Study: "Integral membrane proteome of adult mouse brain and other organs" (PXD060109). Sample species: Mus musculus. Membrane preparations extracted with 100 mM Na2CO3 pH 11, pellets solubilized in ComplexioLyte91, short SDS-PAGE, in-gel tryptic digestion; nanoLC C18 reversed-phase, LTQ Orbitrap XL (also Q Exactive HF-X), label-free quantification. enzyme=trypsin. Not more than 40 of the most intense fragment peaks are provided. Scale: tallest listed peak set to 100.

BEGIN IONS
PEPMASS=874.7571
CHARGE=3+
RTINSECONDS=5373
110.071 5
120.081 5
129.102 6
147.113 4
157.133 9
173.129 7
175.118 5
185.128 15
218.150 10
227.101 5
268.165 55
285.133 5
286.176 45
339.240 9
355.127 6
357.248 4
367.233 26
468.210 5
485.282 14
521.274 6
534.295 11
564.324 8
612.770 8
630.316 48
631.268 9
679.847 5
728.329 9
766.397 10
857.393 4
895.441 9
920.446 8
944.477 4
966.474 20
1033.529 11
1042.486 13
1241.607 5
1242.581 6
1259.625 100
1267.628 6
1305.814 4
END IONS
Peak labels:
m/z 175.118: y(1)+ +R
m/z 485.282: y(4)+ +PNV
m/z 766.397: y(7)+ +GSH
m/z 895.441: y(8)+ +E
m/z 966.474: y(9)+ +A
m/z 1267.628: y(12)+ +STI
m/z 612.770: b(11)-H2O++
m/z 110.071: H immonium
m/z 120.081: F immonium
Call: TPSELHNDNFSLSTIAEGSHPNVR
Probability correct: 0.90
Mods: none; Formula: C111H172N34O40; Backbone bonds with an ion: 6 of 23; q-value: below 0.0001; Protein: Chondroitin sulfate proteoglycan 5 (Cspg5, Q71M36); Residues: 465-488; Organism: Mus musculus; Observed mass: 2621.249 Da; Order taken from the database: T1-L12, S13-I15, G18-H20, P21-V23